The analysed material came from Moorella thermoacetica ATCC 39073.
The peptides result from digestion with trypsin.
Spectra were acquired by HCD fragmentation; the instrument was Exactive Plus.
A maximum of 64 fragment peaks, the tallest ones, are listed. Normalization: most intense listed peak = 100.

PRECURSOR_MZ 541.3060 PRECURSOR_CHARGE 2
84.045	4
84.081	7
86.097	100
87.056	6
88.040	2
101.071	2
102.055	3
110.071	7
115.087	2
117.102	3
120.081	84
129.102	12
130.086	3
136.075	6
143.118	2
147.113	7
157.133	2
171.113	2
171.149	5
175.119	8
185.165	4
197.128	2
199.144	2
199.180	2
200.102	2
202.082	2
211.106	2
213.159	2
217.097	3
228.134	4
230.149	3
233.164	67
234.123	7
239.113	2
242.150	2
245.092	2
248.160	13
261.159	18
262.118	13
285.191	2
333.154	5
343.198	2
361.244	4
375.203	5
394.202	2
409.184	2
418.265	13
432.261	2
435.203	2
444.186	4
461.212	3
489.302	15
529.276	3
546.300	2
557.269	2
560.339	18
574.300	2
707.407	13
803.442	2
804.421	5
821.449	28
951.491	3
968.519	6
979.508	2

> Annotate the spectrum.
{"147.113": "y1", "248.160": "y2", "361.244": "y3", "418.265": "y4", "489.302": "y5", "560.339": "y6", "707.407": "y7", "821.449": "y8", "968.519": "y9", "261.159": "b2", "375.203": "b3", "129.102": "y1-H2O", "130.086": "y1-NH3", "230.149": "y2-H2O", "803.442": "y8-H2O", "804.421": "y8-NH3", "951.491": "y9-NH3", "233.164": "a2", "143.118": "int GL-CO", "171.113": "int GL", "200.102": "int AAG", "234.123": "int FN-CO", "242.150": "int AGL", "262.118": "int FN", "333.154": "int NFA", "343.198": "int AGLT", "409.184": "int FNF", "84.081": "immonium K-NH3", "86.097": "immonium L/I", "87.056": "immonium N", "120.081": "immonium F"}

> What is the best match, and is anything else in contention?
LFNFAAGLTK
Confidence: near certain